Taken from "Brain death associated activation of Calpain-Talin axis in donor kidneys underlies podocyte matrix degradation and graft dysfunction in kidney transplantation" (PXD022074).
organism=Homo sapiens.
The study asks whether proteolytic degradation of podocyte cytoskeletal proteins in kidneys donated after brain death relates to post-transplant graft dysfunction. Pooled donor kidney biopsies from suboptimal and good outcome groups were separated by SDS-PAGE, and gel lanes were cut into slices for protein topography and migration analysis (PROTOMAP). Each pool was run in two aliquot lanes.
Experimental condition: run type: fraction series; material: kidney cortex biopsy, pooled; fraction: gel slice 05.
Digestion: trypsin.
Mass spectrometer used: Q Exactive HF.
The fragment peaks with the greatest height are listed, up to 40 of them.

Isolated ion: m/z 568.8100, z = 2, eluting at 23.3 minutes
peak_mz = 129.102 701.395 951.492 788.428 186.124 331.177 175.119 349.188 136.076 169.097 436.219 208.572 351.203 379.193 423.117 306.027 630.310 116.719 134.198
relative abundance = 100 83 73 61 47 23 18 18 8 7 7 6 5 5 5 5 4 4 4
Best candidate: GKYSPTVQTR
Estimated confidence: fairly high
Modifications: none | Chemical formula: C49H81N15O16 | Matched intensity: 72% | Bonds covered: 4 of 9 | Organism: Homo sapiens | Measured neutral mass: 1135.605 Da | Residues whose order the peaks leave open: G1-K2, P5-T9
Interpreted peaks: y6 701.395; y8 951.492; y7 788.428; b2 186.124; b3-18 331.177; y1 175.119; b3 349.188; Imm-Y 136.076; b2-17 169.097; b4 436.219; y6^2 351.203